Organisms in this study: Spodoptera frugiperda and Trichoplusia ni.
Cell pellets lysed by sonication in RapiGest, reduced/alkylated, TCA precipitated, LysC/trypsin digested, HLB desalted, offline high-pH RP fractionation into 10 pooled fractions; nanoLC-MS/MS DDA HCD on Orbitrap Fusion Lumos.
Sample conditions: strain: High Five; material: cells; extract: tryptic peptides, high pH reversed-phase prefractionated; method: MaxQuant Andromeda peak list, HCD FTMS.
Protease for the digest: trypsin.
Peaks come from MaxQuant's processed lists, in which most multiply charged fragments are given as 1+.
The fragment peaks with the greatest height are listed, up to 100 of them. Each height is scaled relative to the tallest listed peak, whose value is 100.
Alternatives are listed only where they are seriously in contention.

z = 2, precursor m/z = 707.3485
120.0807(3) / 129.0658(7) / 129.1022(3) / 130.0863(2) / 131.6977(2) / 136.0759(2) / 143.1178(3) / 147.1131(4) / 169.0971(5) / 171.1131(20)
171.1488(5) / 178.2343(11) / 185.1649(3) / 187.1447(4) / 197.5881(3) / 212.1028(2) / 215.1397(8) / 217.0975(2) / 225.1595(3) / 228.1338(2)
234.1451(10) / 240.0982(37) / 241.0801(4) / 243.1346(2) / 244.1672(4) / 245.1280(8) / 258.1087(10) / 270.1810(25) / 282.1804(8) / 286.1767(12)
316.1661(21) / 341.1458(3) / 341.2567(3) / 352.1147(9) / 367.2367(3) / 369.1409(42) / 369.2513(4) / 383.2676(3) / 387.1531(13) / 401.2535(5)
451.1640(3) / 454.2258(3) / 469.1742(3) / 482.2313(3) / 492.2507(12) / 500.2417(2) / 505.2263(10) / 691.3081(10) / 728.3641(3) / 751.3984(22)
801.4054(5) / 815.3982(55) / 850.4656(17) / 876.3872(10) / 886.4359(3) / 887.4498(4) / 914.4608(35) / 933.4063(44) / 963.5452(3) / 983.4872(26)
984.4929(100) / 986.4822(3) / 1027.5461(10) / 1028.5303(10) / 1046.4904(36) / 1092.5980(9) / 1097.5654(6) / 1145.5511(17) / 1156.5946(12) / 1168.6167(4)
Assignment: EQELVSFM(+15.99)SISK (confidence 99%)
Modifications: oxidation on M8
Theoretical neutral mass: 1412.6857 Da
Mass error: -2.3 ppm
Bonds covered: 7 of 11
Protein match: alanine transaminase (LOC113498369, A0A7E5W0R8)
Location: 352-363
Protein's organism: Trichoplusia ni
Measured neutral mass: 1412.682 Da
Interpreted peaks: 120.0807: immonium F, 129.1022: y1-H2O, 130.0863: y1-NH3, 147.1131: y1, 234.1451: y2, 240.0982: b2-H2O, 241.0801: b2-NH3, 258.1087: b2, 369.1409: b3-H2O, 387.1531: b3, 469.1742: int. SFM(+15.99)S, 482.2313: b4-H2O, 500.2417: b4, 728.3641: y6, 751.3984: y7-CH4SO, 815.3982: y7, 850.4656: y8-CH4SO, 914.4608: y8, 1027.5461: y9, 1092.5980: y10-CH4SO, 1156.5946: y10